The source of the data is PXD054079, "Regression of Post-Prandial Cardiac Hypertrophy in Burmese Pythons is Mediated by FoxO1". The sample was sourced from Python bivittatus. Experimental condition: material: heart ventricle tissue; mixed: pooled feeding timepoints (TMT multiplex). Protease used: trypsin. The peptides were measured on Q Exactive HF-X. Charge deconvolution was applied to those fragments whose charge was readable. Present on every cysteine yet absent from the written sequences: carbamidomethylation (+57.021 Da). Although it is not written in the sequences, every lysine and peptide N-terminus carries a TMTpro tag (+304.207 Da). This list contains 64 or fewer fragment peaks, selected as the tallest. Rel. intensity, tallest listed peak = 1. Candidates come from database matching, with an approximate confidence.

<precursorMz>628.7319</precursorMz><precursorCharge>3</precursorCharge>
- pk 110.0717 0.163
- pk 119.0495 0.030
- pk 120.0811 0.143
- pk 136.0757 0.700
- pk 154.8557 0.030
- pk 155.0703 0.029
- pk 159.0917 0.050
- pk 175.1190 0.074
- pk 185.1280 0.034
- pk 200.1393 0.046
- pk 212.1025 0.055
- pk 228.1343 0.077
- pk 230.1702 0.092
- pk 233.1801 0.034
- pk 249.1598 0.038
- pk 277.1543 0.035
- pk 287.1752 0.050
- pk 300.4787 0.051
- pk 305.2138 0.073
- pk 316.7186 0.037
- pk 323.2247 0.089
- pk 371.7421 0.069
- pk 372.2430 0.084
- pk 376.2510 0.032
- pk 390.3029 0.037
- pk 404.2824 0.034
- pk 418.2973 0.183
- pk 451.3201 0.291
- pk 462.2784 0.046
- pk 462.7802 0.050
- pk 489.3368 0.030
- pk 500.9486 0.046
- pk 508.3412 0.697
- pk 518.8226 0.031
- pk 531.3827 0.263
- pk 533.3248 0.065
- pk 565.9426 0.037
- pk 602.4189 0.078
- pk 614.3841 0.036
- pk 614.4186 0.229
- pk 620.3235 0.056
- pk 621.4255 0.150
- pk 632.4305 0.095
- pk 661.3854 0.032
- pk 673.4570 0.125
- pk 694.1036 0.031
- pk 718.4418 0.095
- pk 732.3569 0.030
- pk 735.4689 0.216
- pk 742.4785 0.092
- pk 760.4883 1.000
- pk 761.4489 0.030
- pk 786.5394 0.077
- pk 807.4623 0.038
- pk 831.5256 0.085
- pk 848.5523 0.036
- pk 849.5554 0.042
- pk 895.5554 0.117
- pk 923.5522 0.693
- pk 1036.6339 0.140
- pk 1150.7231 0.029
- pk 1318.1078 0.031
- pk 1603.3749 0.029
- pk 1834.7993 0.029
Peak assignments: y1 +K (451.3201) | y2 +G (508.3412) | y3 +L (621.4255) | y4 +N (735.4689) | y5 +L (848.5523) | b1 +L (418.2973) | b2 +L (531.3827) | b3 +T (632.4305) | b4 +Q (760.4883) | b5 +Y (923.5522) | b6 +I (1036.6339) | y4-17 (718.4418) | y5-17 (831.5256) | b3-18 (614.4186) | b4-18 (742.4785) | a1 (390.3029) | a5 (895.5554) | LN-28 internal (200.1393) | LN internal (228.1343) | YI-28 internal (249.1598) | YI internal (277.1543) | Y immonium (136.0757) | whole tag (305.2138)
Peptide matches: {"LLTQYILNLGK": "confident"}
PTMs: only the fixed ones
Molecular formula: C76[13C]14H152N16[15N]4O22
Calculated mass: 1883.1741 Da
Mass error: -0.1 ppm
Intensity explained: 71%
Bond coverage: 10 of 10
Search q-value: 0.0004
Protein match: AP-3 complex subunit beta-1-like (LOC103058640, A0A9F2R6E1)
Position in protein: 33-43
Observed mass: 1883.174 Da
Residues whose order the peaks leave open: none